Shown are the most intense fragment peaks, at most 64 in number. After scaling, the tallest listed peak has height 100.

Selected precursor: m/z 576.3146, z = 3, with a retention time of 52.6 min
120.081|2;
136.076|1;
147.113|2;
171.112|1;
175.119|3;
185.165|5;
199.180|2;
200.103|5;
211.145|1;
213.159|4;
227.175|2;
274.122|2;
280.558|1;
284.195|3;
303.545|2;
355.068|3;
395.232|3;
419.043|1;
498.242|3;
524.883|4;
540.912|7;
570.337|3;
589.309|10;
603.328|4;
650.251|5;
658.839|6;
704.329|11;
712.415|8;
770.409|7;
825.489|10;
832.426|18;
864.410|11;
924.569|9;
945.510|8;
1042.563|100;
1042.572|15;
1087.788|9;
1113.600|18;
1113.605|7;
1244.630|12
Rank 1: AQLVAMAPIKDEWVR (confidence 99%)
PTMs: none
Molecular formula: C78H127N21O21S
Precursor error: -0.9 ppm
Share of listed intensity explained: 30%
Bonds covered: 9 of 14
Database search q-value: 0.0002
Source protein: GPR1/FUN34/yaaH family protein (CHLRE_17g700750v5, A8IQG4)
Taxon: Chlamydomonas reinhardtii
Measured neutral mass: 1725.922 Da
What each peak is:
y1 175.119
b2 200.103
AMA internal 274.122
LVA internal 284.195
b4-17 395.232
y4 589.309
y5 704.329
y6 832.426
y7 945.510
y8 1042.572
y9 1113.605
y10 1244.630

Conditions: Sample origin: Chlamydomonas reinhardtii. Digestion enzyme: trypsin. The experiment used Q Exactive HF as its mass spectrometer.